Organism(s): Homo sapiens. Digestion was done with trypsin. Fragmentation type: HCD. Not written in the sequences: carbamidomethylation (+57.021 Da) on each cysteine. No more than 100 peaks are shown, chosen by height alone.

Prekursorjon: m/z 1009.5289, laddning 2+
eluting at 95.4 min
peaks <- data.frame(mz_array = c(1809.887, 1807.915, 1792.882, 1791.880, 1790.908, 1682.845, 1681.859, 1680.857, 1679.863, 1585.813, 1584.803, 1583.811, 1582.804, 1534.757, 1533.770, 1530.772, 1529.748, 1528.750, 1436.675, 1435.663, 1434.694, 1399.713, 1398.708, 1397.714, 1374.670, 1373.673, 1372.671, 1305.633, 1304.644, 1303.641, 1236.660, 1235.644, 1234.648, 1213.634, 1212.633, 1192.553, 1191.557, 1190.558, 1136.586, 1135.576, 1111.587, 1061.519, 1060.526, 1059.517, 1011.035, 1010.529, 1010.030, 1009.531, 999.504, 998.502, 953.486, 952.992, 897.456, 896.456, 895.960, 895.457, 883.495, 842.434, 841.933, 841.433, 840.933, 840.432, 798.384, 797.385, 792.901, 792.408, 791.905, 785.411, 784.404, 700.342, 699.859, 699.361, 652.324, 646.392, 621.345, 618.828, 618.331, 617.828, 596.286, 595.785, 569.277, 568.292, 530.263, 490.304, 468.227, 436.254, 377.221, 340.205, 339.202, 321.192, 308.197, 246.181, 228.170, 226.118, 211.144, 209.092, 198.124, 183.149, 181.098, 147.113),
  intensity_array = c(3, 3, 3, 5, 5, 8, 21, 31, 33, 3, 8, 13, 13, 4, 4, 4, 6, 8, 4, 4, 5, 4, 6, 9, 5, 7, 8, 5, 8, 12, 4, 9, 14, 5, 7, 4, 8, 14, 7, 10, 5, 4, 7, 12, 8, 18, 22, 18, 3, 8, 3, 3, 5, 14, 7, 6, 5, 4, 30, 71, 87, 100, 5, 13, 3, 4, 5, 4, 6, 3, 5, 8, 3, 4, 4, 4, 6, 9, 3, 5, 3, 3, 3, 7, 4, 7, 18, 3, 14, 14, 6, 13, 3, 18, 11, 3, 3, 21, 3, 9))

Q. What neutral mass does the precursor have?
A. Computed: 2017.043 Da. Method: (m/z − 1.00728) × 2.

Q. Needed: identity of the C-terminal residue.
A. Lysine, written K.

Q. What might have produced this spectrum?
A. LPQPPICTIDVYMIMVK - 99%

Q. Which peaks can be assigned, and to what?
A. {"147.113": "y1", "246.181": "y2", "377.221": "y3", "490.304": "y4", "621.345": "y5", "784.404": "y6", "998.502": "y8", "1111.587": "y9", "1212.633": "y10", "1372.671": "y11", "1582.804": "y13", "791.905": "y13^2+", "1679.863": "y14", "840.432": "y14^2+", "1807.915": "y15", "952.992": "y16^2+", "211.144": "b2", "339.202": "b3", "436.254": "b4", "646.392": "b6", "1135.576": "b10", "1234.648": "b11", "1397.714": "b12", "1528.750": "b13", "228.170": "y2-18", "895.457": "y15-18^2+", "321.192": "b3-18", "183.149": "a2", "1009.531": "p^2+", "198.124": "internal-PQ-28", "226.118": "internal-PQ", "308.197": "internal-PPI", "468.227": "internal-PPIC", "569.277": "internal-PPICT", "340.205": "b3 isotope", "785.411": "y6 isotope", "792.408": "y13^2+ isotope", "840.933": "y14^2+ isotope", "841.433": "y14^2+ 2nd isotope", "841.933": "y14^2+ 3rd isotope", "895.960": "y15-18^2+ isotope", "953.486": "y16^2+ isotope", "999.504": "y8 isotope", "1010.030": "p^2+ isotope", "1010.529": "p^2+ 2nd isotope", "1011.035": "p^2+ 3rd isotope", "1136.586": "b10 isotope", "1213.634": "y10 isotope", "1235.644": "b11 isotope", "1373.673": "y11 isotope", "1374.670": "y11 2nd isotope", "1398.708": "b12 isotope", "1399.713": "b12 2nd isotope", "1529.748": "b13 isotope", "1583.811": "y13 isotope", "1584.803": "y13 2nd isotope", "1585.813": "y13 3rd isotope", "1680.857": "y14 isotope", "1681.859": "y14 2nd isotope"}

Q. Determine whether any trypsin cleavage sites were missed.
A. Missed cleavages: none.

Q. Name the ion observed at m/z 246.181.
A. m/z 246.181 is assigned as y2, that is, the last 2 residues (VK), charge 1+.

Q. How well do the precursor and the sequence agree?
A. The calculated m/z comes out at 1009.5298, for an error of -0.9 ppm.